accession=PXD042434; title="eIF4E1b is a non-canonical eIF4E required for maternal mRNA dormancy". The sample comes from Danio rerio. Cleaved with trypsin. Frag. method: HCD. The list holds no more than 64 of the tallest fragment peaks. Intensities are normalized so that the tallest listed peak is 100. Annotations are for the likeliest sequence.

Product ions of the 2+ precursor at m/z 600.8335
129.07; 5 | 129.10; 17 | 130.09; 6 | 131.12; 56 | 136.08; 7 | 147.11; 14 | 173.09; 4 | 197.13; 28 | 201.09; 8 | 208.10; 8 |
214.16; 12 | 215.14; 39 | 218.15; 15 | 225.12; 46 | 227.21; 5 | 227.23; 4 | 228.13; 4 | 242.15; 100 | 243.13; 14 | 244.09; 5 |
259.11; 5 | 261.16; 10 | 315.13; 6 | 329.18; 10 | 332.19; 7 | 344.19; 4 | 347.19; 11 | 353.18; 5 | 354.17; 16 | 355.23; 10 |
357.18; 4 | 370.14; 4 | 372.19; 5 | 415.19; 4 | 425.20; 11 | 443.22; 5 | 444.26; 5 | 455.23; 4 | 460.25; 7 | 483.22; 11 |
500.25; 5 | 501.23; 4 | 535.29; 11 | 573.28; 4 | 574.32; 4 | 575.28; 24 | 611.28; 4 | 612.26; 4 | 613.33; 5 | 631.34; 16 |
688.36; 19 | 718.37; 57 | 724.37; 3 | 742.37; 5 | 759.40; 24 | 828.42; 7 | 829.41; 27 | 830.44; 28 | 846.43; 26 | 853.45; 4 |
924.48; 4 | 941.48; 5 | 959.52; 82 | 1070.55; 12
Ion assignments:
* 129.10 = y1-H2O
* 130.09 = y1-NH3
* 147.11 = y1
* 173.09 = int(EA-CO)
* 201.09 = int(EA)
* 214.16 = a2
* 218.15 = y2
* 225.12 = b2-NH3
* 228.13 = int(NI)
* 242.15 = b2
* 259.11 = int(SGN)
* 329.18 = y3-H2O
* 347.19 = y3
* 355.23 = b3
* 357.18 = int(NIE)
* 372.19 = int(SGNI)
* 535.29 = y10-H2O^2
* 574.32 = y5
* 613.33 = y6-H2O
* 631.34 = y6
* 718.37 = y7
* 724.37 = b7-NH3
* 828.42 = y8-H2O
* 829.41 = y8-NH3
* 846.43 = y8
* 959.52 = y9
* 1070.55 = y10-NH3
Proposed sequence: LQLQSGNIEAK 99%
Mass error: +1.2 ppm; Explained intensity: 57%; Backbone bonds with an ion: 8 of 10; Protein match: Nucleosome assembly protein 1-like 4a (nap1l4a, A0A2R8Q4J7); Protein's organism: Danio rerio; Order not fixed by the main ion series: L1-Q2, N7-I8
Probably mixed in: ELEAAIDQANK, charge 2, m/z 601.31; its peaks: b2 243.13, y2 261.16, y3 332.19, y5 575.28, y6 688.36, y7 759.40, y8 830.44